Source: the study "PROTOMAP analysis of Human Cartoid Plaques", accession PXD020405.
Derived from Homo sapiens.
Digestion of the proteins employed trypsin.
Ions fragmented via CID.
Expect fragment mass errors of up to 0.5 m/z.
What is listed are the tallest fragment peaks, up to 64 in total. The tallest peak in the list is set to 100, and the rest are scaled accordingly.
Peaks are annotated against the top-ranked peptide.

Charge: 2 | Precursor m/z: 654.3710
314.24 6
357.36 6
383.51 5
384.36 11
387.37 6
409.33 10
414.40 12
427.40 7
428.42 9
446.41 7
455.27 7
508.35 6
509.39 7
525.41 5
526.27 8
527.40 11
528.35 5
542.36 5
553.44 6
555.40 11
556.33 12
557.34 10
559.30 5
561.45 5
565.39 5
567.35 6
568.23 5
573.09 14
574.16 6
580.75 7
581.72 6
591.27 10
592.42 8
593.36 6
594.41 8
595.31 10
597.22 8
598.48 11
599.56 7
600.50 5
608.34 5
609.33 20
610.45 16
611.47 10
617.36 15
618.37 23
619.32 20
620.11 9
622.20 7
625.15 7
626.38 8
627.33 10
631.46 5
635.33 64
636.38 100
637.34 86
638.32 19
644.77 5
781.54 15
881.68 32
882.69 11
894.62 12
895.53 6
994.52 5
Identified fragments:
y3 +PLQ	357.36
y4 +G	414.40
y5 +L	527.40
y6 +A	598.48
y9 +PAD	881.68
b3 +LAE	314.24
b4 +L	427.40
b6 +PA	595.31
b8 +DA	781.54
b9 +L	894.62
y5-H2O	509.39
b4-H2O	409.33
y9 iso1	882.69
b9 iso1	895.53
Hits:
1. LAELPADALGPLQ [40%]
Precursor neutral mass: 1306.727 Da